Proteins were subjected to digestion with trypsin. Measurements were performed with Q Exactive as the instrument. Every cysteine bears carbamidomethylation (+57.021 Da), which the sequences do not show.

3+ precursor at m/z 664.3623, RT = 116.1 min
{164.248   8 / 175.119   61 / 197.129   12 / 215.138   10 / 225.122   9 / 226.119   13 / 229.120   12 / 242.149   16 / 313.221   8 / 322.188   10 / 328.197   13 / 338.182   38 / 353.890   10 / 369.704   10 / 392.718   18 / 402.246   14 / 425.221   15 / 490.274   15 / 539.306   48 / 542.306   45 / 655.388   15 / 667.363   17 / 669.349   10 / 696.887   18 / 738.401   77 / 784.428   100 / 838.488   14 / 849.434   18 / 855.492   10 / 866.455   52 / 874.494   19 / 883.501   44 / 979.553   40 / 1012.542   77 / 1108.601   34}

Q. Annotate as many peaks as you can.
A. {"y1": 175.119, "internal EV": 229.120, "internal LQ": 242.149, "b6++": 328.197, "y6++": 369.704, "b7++": 392.718, "y3": 402.246, "y7-NH3++": 425.221, "y8++": 490.274, "y4": 539.306, "b5": 542.306, "b6": 655.388, "y5": 667.363, "y6": 738.401, "b7": 784.428, "y7-NH3": 849.434, "y7": 866.455, "b8": 883.501, "y8": 979.553, "b9": 1012.542}

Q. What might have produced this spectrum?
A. RTVNALEVELQAQHNLR, probability 99%

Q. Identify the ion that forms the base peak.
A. Ion b7 is the peak at m/z 784.428: the first 7 residues (RTVNALE), charge 1+.

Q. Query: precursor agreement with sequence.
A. Error in ppm: -2.9 (calculated m/z 664.3642).